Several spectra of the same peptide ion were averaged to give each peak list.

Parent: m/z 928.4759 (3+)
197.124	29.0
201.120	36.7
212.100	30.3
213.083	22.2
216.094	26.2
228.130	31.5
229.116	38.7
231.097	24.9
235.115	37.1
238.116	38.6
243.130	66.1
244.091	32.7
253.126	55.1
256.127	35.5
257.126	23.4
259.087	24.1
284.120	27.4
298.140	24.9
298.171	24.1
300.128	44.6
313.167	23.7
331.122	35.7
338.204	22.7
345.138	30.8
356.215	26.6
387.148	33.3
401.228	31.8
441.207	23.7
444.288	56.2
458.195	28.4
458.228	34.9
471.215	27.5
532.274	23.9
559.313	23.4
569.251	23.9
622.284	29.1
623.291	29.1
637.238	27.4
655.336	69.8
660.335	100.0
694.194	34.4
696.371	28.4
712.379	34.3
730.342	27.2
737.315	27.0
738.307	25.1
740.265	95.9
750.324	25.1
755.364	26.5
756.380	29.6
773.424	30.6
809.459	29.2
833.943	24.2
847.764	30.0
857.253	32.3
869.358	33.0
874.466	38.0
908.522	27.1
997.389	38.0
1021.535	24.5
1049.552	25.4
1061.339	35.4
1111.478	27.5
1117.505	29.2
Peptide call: EILDSQDTTLMITADQ[Deamidated]VVLHDGVIR (confidence 65%); EILDSQ[Deamidated]DTTLMITADQVVLHDGVIR (confidence 25%)
The doubt is over which residue is modified.
Interpreted peaks under the best match: b2 (243.13); y4 (444.29); y13++ (712.38); y23+++ (847.76); y7 (809.46); y6 (696.37); y8 (908.52); b3 (356.22); y5 (559.31); b3-H2O (338.20)

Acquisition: Sample origin: Zea mays. These are CID spectra.